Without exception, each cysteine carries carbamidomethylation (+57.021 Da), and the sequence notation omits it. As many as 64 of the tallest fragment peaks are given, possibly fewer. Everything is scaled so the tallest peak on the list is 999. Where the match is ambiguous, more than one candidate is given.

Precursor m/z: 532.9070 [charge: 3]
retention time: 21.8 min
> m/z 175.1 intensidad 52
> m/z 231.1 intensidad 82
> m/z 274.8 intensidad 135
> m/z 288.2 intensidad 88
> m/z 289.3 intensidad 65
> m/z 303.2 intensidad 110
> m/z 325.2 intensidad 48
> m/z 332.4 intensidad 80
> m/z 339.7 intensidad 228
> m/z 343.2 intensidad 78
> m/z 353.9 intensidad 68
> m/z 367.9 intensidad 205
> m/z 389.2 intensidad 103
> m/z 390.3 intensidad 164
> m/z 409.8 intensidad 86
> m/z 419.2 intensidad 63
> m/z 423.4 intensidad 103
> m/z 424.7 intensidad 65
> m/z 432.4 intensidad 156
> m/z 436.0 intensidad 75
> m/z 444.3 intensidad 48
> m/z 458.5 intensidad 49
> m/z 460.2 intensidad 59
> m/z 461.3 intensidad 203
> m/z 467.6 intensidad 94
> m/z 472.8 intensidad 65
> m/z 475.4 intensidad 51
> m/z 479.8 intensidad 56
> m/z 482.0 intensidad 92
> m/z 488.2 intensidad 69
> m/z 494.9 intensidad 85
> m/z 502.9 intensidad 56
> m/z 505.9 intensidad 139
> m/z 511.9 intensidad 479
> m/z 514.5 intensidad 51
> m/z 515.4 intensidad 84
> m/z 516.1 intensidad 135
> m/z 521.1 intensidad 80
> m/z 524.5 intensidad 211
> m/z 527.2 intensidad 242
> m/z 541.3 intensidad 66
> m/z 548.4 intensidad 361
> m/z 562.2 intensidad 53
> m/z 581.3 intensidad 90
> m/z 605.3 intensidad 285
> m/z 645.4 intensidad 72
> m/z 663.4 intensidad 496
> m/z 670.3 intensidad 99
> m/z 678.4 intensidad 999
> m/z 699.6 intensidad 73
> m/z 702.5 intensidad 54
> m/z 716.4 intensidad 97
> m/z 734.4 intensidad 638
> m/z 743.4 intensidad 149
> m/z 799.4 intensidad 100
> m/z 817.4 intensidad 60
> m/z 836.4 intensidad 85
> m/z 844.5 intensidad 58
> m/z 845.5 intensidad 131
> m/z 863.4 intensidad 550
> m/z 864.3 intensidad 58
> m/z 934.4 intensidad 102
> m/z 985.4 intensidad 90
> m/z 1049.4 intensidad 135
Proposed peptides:
#1 DRM[+15.9949]WEEADSASKR | 0.99
Modified residues: oxidation on M3
Theoretical neutral mass: 1595.6998 Da
Explained intensity: 50%
Order not shown by the fragments: R2-M3, E5-A7
Matched peaks:
> m/z 175.1 intensidad 52 y1
> m/z 231.1 intensidad 82 unknown
> m/z 274.8 intensidad 135 y5^2+
> m/z 288.2 intensidad 88 unknown
> m/z 289.3 intensidad 65 unknown
> m/z 303.2 intensidad 110 y2
> m/z 325.2 intensidad 48 unknown
> m/z 332.4 intensidad 80 y6^2+
> m/z 339.7 intensidad 228 unknown
> m/z 343.2 intensidad 78 unknown
> m/z 353.9 intensidad 68 unknown
> m/z 367.9 intensidad 205 y7^2+ or b5^2+
> m/z 389.2 intensidad 103 unknown
> m/z 390.3 intensidad 164 y3
> m/z 409.8 intensidad 86 unknown
> m/z 419.2 intensidad 63 b3
> m/z 423.4 intensidad 103 b6-18^2+ or y8-18^2+
> m/z 424.7 intensidad 65 unknown
> m/z 432.4 intensidad 156 y8^2+ or b6^2+
> m/z 436.0 intensidad 75 unknown
> m/z 444.3 intensidad 48 y4-17
> m/z 458.5 intensidad 49 unknown
> m/z 460.2 intensidad 59 unknown
> m/z 461.3 intensidad 203 y4
> m/z 467.6 intensidad 94 b7^2+
> m/z 472.8 intensidad 65 unknown
> m/z 475.4 intensidad 51 unknown
> m/z 479.8 intensidad 56 unknown
> m/z 482.0 intensidad 92 unknown
> m/z 488.2 intensidad 69 unknown
> m/z 494.9 intensidad 85 y12^3+
> m/z 502.9 intensidad 56 unknown
> m/z 505.9 intensidad 139 unknown
> m/z 511.9 intensidad 479 unknown
> m/z 514.5 intensidad 51 unknown
> m/z 515.4 intensidad 84 unknown
> m/z 516.1 intensidad 135 unknown
> m/z 521.1 intensidad 80 unknown
> m/z 524.5 intensidad 211 unknown
> m/z 527.2 intensidad 242 p-18^3+
> m/z 541.3 intensidad 66 unknown
> m/z 548.4 intensidad 361 y5
> m/z 562.2 intensidad 53 unknown
> m/z 581.3 intensidad 90 unknown
> m/z 605.3 intensidad 285 b4
> m/z 645.4 intensidad 72 y6-18
> m/z 663.4 intensidad 496 y6 or y11^2+
> m/z 670.3 intensidad 99 unknown
> m/z 678.4 intensidad 999 unknown
> m/z 699.6 intensidad 73 unknown
> m/z 702.5 intensidad 54 unknown
> m/z 716.4 intensidad 97 y7-18 or b5-18
> m/z 734.4 intensidad 638 b5 or y7
> m/z 743.4 intensidad 149 unknown
> m/z 799.4 intensidad 100 unknown
> m/z 817.4 intensidad 60 unknown
> m/z 836.4 intensidad 85 unknown
> m/z 844.5 intensidad 58 unknown
> m/z 845.5 intensidad 131 y8-18 or b6-18
> m/z 863.4 intensidad 550 y8 or b6
> m/z 864.3 intensidad 58 unknown
> m/z 934.4 intensidad 102 b7
> m/z 985.4 intensidad 90 unknown
> m/z 1049.4 intensidad 135 b8

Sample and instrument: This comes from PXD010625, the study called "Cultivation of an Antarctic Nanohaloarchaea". The sample: run type: fraction series; organism: Candidatus Nanohaloarchaeum antarcticus with Halorubrum lacusprofundi (enrichment co-culture); material: cells (whole cell protein extract); extract: SDS-PAGE gel slice, in-gel trypsin digest; fraction: gel slice 175-315 kDa. Protein cleavage by trypsin. Analysis was carried out on Orbitrap Fusion Lumos. Expect fragment mass errors of up to 0.5 m/z.